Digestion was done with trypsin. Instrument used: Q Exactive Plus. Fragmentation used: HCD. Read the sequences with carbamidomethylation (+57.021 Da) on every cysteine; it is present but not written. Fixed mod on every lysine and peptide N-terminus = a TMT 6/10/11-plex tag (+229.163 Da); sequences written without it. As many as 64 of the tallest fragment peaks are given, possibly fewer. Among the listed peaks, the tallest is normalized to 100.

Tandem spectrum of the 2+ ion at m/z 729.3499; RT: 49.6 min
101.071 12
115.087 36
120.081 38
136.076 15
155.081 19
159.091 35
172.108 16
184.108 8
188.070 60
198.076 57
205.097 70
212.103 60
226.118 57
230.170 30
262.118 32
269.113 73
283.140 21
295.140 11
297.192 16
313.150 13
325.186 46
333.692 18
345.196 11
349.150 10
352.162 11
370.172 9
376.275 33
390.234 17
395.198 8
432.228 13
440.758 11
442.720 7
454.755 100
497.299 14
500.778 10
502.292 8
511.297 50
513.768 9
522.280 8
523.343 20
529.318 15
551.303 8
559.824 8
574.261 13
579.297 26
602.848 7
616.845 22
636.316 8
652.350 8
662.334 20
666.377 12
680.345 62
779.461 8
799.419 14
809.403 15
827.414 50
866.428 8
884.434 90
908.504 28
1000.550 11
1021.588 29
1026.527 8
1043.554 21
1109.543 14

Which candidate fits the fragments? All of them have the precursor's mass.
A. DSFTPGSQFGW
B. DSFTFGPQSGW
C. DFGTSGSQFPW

Answer: B
b and y ions with a match: 6 for A, 11 for B and 2 for C.

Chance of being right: 99%
Matched peaks: 205.10: y1 +W | 262.12: y2 +G | 349.15: y3 +S | 574.26: y5 +PQ | 345.20: b1 +D | 432.23: b2 +S | 579.30: b3 +F | 680.35: b4 +T | 827.41: b5 +F | 884.43: b6 +G | 1109.54: b8 +PQ | 662.33: b4-H2O | 809.40: b5-H2O | 866.43: b6-H2O | 551.30: a3 | 652.35: a4 | 799.42: a5 | 283.14: internal GPQ | 295.14: internal PQS-H2O | 313.15: internal PQS | 370.17: internal GPQS | 101.07: immonium Q | 120.08: immonium F | 159.09: immonium W | 230.17: tag ion